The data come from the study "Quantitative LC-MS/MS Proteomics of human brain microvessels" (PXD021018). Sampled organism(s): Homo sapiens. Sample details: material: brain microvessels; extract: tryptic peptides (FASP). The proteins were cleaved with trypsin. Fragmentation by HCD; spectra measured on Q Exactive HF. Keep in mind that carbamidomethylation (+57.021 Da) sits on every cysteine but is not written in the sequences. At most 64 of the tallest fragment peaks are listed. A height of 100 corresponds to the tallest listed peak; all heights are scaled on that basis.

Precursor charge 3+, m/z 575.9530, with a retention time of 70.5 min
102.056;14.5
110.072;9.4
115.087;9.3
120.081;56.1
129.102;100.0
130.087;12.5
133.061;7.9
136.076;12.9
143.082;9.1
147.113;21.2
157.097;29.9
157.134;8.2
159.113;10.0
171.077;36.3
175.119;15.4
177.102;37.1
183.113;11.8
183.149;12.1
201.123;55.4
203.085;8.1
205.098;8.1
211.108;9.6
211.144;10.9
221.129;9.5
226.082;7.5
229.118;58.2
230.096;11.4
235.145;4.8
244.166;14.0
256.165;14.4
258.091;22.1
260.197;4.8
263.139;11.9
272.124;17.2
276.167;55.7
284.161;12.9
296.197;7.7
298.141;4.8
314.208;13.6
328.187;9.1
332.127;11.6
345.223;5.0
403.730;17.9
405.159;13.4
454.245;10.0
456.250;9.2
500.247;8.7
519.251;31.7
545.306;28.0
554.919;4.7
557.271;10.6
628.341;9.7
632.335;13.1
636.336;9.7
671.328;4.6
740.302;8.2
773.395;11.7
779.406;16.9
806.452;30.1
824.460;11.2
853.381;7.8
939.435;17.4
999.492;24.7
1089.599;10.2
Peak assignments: 147.113 -> y1, 260.197 -> y2, 636.336 -> y5, 773.395 -> y6, 999.492 -> y8, 500.247 -> y8++, 557.271 -> y9++, 671.328 -> y11++, 157.097 -> b2, 256.165 -> b3, 130.087 -> y1-NH3, 129.102 -> a2, 328.187 -> internal-VVE, 740.302 -> internal-PEHNDF, 102.056 -> imm E, 110.072 -> imm H, 120.081 -> imm F
Suggested sequence: GVVEVENPEHNDFLK - confident, 99%
Mass error: +0.1 ppm
Matched intensity: 32%
Organism: Homo sapiens
Order not fixed by the main ion series: G1-V2, V5-E6, P8-E9, N11-F13